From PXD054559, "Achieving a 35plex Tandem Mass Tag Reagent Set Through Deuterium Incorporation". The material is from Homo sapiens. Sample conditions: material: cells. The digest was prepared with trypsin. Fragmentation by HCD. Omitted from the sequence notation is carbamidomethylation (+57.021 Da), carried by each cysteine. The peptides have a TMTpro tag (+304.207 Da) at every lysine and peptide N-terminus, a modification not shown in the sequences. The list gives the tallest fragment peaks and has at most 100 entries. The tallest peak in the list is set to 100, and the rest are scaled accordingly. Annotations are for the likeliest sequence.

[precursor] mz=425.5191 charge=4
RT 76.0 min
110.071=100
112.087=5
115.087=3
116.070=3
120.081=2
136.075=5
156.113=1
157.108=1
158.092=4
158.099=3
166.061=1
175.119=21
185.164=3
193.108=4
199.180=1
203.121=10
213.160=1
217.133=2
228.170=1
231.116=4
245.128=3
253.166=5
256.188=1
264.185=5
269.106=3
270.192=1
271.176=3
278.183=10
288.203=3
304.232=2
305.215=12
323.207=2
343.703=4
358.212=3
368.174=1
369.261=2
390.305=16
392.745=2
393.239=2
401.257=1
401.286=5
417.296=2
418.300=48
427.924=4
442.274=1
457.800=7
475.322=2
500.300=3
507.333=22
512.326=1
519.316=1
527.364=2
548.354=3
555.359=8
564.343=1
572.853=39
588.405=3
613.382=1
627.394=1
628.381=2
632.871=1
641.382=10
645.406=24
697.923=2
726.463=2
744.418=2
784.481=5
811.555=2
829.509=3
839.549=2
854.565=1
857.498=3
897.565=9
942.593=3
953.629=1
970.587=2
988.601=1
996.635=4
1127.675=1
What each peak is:
| m/z | ion |
|---|---|
| 110.071 | immonium H |
| 112.087 | immonium R-NH3 |
| 120.081 | immonium F |
| 157.108 | y(1)-H2O |
| 158.092 | y(1)-NH3 |
| 175.119 | y(1) |
| 185.164 | internal VL-CO |
| 203.121 | internal MV-CO |
| 213.160 | internal VL |
| 217.133 | internal PF-CO |
| 231.116 | internal MV |
| 245.128 | internal PF |
| 269.106 | internal HM |
| 270.192 | y(2)-H2O |
| 271.176 | y(2)-NH3 |
| 278.183 | b(2)^2 |
| 288.203 | y(2) |
| 305.215 | cleaved tag |
| 323.207 | y(5)^2 |
| 343.703 | b(3)^2 |
| 358.212 | internal PFL |
| 368.174 | internal HMV |
| 369.261 | internal VLR |
| 390.305 | a(1) |
| 392.745 | y(6)-NH3^2 |
| 393.239 | b(4)^2 |
| 401.257 | y(6)^2 |
| 401.286 | y(3) |
| 418.300 | b(1) |
| 427.924 | y(10)^3 |
| 457.800 | y(7)^2 |
| 500.300 | internal MVLR |
| 507.333 | y(8)^2 |
| 519.316 | b(6)-NH3^2 |
| 527.364 | a(2) |
| 548.354 | y(4) |
| 555.359 | b(2) |
| 564.343 | y(9)-NH3^2 |
| 572.853 | y(9)^2 |
| 628.381 | y(5)-NH3 |
| 632.871 | y(10)-NH3^2 |
| 641.382 | y(10)^2 |
| 645.406 | y(5) |
| 697.923 | b(9)-NH3^2 |
| 784.481 | y(6)-NH3 |
| 897.565 | y(7)-NH3 |
| 996.635 | y(8)-NH3 |
| 1127.675 | y(9)-NH3 |
Top hit: LHMVLRPFLLR (prob. 99%)
Monoisotopic mass: 1698.0452 Da; Error: +1.2 ppm; Matched intensity: 85%